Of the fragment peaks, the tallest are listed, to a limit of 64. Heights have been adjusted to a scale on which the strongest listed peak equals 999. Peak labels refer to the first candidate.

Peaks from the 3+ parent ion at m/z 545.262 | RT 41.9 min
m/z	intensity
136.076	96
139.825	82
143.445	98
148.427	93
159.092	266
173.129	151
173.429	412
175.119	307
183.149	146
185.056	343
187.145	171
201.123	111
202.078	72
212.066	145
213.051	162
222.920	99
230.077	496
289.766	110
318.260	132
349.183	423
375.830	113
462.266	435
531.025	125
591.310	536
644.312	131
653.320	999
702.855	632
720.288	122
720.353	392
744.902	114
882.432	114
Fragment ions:
immonium W	159.092
int. IS-CO	173.129
y1	175.119
int. IS	201.123
b2-H2O	212.066
b2-NH3	213.051
b2	230.077
y3	349.183
y4	462.266
y5	591.310
y10-H2O^2	644.312
y10^2	653.320
y11^2	702.855
y6	720.353
Ranked matches:
#1 DNVGRWWEEISSR - 99%
Formula: C71H104N22O23; Explained intensity: 68%; Cleavages seen: 7 of 12; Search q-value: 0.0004; From protein: glutathione transferase (BVRB_014820, A0A0J8DVG4); Residues: 67-79; Neutral mass: 1632.764 Da

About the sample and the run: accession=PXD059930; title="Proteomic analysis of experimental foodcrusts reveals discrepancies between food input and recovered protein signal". Salmon, beef fat and beetroot were mixed in 20% steps (21 mixtures), cooked repeatedly in ceramic vessels and the charred foodcrust was sampled after the 1st, 5th and 9th cooking and after 52 days of burial. Proteomics tested how well the recovered proteins reflect the food input. This deposit holds a few food reference runs and a foodcrust run. Proteins were digested with trypsin. The instrument was Orbitrap Fusion, and the fragmentation method was HCD.